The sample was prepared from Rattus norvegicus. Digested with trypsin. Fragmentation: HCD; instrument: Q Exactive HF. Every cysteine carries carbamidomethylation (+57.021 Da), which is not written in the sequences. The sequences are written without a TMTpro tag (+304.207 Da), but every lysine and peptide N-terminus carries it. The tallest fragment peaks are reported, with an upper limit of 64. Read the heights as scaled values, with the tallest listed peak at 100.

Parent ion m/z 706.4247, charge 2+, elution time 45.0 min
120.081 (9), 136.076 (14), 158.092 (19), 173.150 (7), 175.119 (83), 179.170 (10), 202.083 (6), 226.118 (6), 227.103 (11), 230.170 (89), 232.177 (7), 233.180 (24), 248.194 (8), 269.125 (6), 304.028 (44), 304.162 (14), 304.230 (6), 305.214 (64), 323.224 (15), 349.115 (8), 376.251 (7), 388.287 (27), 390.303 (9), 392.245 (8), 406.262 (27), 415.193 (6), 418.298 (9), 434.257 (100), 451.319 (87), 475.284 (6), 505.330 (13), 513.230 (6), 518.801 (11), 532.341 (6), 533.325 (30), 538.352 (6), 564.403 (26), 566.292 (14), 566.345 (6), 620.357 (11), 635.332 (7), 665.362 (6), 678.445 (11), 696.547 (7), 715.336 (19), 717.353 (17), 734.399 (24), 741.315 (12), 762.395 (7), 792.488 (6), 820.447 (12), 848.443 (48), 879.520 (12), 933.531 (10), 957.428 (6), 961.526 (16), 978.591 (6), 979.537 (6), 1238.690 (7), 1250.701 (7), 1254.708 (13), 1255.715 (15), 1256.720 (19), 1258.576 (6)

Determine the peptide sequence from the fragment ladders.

The precursor m/z of 706.4247 at charge 2+ translates to a neutral mass of 1410.835 Da.

The y ladder begins at 19.018 (water plus a proton) and is read from the C-terminus:
y1 451.319: +432.301 = K(+304.21)
y2 564.403: +113.084 = L/I
y3 678.445: +114.042 = N
y4 792.488: +114.043 = N
y5 879.520: +87.032 = S
y6 978.591: +99.071 = V
Last y -> MH+ (whole peptide): 433.25 = E with the terminal +304.21

b ions: N-terminus first, starting mass one proton (1.007):
b1 434.257: +433.250 = E with the terminal +304.21
b2 533.325: +99.068 = V
b3 620.357: +87.032 = S
b4 734.399: +114.042 = N
b5 848.443: +114.044 = N
b6 961.526: +113.083 = L/I
Gap from the last b ion to MH+ - H2O: 432.31 = K(+304.21)

Peptide match EVSNNIK; calc. mass 1410.833 Da. The ladders do not distinguish L from I.

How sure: 0.99
Fragment annotation:
mz,ion
451.319,y1
564.403,y2
678.445,y3
792.488,y4
879.520,y5
978.591,y6
434.257,b1
533.325,b2
620.357,b3
734.399,b4
848.443,b5
961.526,b6
406.262,a1
505.330,a2
820.447,a5
933.531,a6
415.193,internal VSNN
305.214,whole tag